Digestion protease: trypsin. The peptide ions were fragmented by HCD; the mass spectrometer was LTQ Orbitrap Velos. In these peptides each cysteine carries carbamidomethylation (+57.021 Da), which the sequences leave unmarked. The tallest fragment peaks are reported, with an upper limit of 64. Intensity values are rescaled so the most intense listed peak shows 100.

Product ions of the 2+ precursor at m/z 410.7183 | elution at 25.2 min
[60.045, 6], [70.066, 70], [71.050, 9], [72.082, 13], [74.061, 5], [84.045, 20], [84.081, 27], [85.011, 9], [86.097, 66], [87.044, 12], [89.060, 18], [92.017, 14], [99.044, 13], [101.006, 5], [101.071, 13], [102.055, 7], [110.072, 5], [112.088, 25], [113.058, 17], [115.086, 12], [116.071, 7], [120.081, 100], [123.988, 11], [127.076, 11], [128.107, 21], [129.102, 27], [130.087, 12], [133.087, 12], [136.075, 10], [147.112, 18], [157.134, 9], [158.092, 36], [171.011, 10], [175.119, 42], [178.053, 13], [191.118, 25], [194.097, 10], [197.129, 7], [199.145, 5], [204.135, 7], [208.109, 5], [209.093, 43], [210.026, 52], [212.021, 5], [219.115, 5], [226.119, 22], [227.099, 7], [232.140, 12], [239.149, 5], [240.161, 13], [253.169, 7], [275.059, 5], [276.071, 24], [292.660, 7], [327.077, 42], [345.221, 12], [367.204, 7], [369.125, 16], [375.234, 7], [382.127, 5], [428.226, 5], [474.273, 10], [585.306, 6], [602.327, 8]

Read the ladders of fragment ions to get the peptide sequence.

At charge 2+, a precursor m/z of 410.7183 gives a neutral mass of 819.422 Da.

We read the y series from the C-terminus, starting from water plus a proton (19.018):
y1 175.119: +156.101 = R
y2 232.140: +57.021 = G
y3 345.221: +113.081 = L/I
y4 474.273: +129.052 = E
y5 602.327: +128.054 = Q
Subtracting the last y ion from MH+: 218.10 = a gap that may be A + F (this step gives no order)

That gives [218.10]QELGR; these steps do not settle the rest. L = Leu or Ile.

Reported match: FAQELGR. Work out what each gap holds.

218.10: FA, 218.106 by calculation
The peptide's calculated mass is 819.424 Da.

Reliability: confident
Peak annotations: Imm-F 120.081, Imm-L/I 86.097, y1 175.119, y1-NH3 158.092, Imm-R-NH3 112.088, a2 191.118, Imm-E-H2O 84.045, Imm-Q 101.071, y3 345.221, y2 232.140, y4 474.273, y5 602.327, y5-H2O^2 292.660, Imm-E 102.055, y5-NH3 585.306, b2 219.115